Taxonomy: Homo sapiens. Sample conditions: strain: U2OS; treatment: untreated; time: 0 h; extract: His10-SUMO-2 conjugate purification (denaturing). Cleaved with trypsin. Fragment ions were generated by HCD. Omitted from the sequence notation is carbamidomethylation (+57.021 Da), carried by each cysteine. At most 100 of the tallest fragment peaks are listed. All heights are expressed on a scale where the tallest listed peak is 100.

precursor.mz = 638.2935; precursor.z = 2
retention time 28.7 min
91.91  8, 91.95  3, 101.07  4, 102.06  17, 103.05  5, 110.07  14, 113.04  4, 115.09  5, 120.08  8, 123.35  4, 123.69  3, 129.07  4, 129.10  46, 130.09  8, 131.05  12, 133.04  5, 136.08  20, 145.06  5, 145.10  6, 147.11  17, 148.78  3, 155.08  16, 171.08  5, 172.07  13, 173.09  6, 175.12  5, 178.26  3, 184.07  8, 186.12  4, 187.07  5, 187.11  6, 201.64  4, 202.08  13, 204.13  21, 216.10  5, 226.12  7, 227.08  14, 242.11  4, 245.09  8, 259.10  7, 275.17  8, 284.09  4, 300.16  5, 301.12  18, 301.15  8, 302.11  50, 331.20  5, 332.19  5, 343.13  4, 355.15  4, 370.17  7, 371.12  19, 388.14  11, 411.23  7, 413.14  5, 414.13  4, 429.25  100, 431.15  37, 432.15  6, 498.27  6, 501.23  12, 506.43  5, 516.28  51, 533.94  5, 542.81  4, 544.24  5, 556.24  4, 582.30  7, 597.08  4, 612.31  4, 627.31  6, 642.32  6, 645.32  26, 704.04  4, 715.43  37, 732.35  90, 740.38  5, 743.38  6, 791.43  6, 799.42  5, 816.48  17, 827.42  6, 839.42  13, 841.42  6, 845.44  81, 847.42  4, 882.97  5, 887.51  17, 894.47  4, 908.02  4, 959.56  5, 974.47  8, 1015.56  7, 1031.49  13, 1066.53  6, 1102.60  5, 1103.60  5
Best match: [+43.0058]-SNGELSESPGAGK (confidence 99%)
Modified residues: carbamylation on the N-terminus
Chemical formula: C50H82N16O23
Calculated mass: 1274.5739 Da
Explained intensity: 61%
Bonds covered: 12 of 12
Protein: Nucleosome-remodeling factor subunit BPTF (BPTF, Q12830)
Organism: Homo sapiens
Order not shown by the fragments: none
Assigned peaks: y5 429.25, y8 732.35, y9 845.44, y6 516.28, b3 302.11, y1-H2O 129.10, b4 431.15, y7 645.32, y2 204.13, int(NGE) 301.12, imm. E 102.06, y1 147.11, int(PG) 155.08, b2-H2O 227.08, int(NG) 172.07, b1 131.05, y10 974.47, y3 275.17, y1-NH3 130.09, b2 245.09, int(PGA) 226.12, y7-H2O 627.31, y6-H2O 498.27, y2-NH3 187.11, int(GEL) 300.16, b4-H2O 413.14, b5 544.24, a1 103.05, y4 332.19, int(GE) 187.07, int(SPG) 242.11, b4-NH3 414.13, int(GA) 129.07, y2-H2O 186.12, int(GA-CO) 101.07